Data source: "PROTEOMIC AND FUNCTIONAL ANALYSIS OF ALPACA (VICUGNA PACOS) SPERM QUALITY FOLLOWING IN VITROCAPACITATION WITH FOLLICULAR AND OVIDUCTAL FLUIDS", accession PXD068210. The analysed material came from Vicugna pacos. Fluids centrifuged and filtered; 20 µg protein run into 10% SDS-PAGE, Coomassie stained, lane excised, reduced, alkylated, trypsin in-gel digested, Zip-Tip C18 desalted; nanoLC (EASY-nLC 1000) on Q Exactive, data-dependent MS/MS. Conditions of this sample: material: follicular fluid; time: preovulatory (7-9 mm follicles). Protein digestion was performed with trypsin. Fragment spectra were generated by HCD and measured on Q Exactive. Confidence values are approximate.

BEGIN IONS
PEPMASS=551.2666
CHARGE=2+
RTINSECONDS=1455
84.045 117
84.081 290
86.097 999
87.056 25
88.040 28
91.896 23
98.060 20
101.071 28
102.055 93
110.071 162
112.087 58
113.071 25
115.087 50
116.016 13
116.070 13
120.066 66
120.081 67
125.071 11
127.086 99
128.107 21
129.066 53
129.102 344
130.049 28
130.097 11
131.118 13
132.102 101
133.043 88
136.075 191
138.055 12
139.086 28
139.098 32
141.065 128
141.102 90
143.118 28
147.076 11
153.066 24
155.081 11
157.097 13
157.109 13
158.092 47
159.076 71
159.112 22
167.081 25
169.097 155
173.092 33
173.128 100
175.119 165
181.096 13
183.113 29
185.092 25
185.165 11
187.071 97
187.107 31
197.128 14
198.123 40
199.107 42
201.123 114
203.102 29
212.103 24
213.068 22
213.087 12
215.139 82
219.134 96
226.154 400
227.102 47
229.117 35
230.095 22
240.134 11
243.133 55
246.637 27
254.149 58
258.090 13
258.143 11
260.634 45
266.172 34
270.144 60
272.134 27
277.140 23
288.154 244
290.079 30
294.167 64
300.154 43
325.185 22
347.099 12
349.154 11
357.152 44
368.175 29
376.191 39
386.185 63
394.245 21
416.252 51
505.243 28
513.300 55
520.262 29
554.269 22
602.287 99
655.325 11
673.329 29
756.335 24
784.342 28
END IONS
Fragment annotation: 86.097 -> imm. L/I, 84.081 -> imm. K-NH3, 288.154 -> y3, 84.045 -> imm. E-H2O, 187.071 -> b2, 102.055 -> y1-H2O, 133.043 -> imm. C(cam), 159.076 -> a2, 120.066 -> y1, 386.185 -> C(cam)PK internal, 270.144 -> y3-H2O, 513.300 -> y5, 416.252 -> y4, 300.154 -> b3, 173.092 -> y2-H2O, 673.329 -> y6, 88.040 -> imm. D, 394.245 -> PKPA internal, 655.325 -> y6-H2O
Top candidate: ADLEC(cam)PKPAT (prob. 90%)
Modifications: carbamidomethylation on C5
Chemical formula: C46H76N12O17S
Monoisotopic mass: 1100.5172 Da
Precursor error: +1.3 ppm
Bonds covered: 7 of 9
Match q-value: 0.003
Protein: Complement C3 (C3, A0A6I9IV73)
Protein positions: 659-668
Organism: Vicugna pacos
Observed mass: 1100.519 Da
Cleavage: one end was not made by the enzyme
Residues the ladder does not order: A1-D2, P8-A9